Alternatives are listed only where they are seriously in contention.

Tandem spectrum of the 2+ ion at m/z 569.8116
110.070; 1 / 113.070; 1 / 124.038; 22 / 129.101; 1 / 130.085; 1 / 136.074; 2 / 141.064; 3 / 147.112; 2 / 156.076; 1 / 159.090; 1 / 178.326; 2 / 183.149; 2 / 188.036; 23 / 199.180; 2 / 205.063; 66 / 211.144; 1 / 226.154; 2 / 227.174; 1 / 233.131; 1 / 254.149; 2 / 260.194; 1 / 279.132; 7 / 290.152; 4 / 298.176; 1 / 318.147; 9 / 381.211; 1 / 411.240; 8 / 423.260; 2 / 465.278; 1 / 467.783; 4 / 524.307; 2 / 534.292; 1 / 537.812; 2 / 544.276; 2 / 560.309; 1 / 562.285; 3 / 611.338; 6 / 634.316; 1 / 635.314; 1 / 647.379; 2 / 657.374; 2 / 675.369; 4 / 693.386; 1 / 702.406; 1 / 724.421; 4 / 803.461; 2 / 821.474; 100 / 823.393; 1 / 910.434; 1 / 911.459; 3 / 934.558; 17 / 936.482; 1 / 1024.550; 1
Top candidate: GM[Oxidation]IPLSTYLK (0.99)
Modifications: oxidation on M2 | Calculated monoisotopic mass: 1137.6104 Da | Precursor error: -1.5 ppm | Share of listed intensity explained: 74% | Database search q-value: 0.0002 | Residues the ladder does not order: G1-M2
Annotated peaks:
  129.101 y1-H2O
  130.085 y1-NH3
  136.074 immonium Y
  141.064 b2-CH4SO
  147.112 y1
  183.149 IP-CO internal
  205.063 b2
  211.144 IP internal
  254.149 b3-CH4SO
  260.194 y2
  290.152 a3
  298.176 PLS internal
  318.147 b3
  411.240 y7^2
  423.260 y3
  467.783 y8^2
  524.307 y4
  537.812 precursor-CH4SO^2
  562.285 PLSTY internal
  611.338 y5
  675.369 PLSTYL internal
  724.421 y6
  803.461 y7-H2O
  821.474 y7
  934.558 y8

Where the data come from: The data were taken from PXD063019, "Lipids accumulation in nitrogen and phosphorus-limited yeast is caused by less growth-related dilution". The study's record names Yarrowia lipolytica and Rhodotorula toruloides. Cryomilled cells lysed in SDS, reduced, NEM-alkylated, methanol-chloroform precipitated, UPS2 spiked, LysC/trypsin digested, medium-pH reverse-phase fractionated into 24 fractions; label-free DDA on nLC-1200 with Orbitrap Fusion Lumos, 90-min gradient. Recorded for this sample: strain: IFO0880; material: cells; method: label-free data-dependent acquisition, Orbitrap Fusion Lumos. Peptides were generated by digestion with trypsin. Spectra were acquired by HCD fragmentation.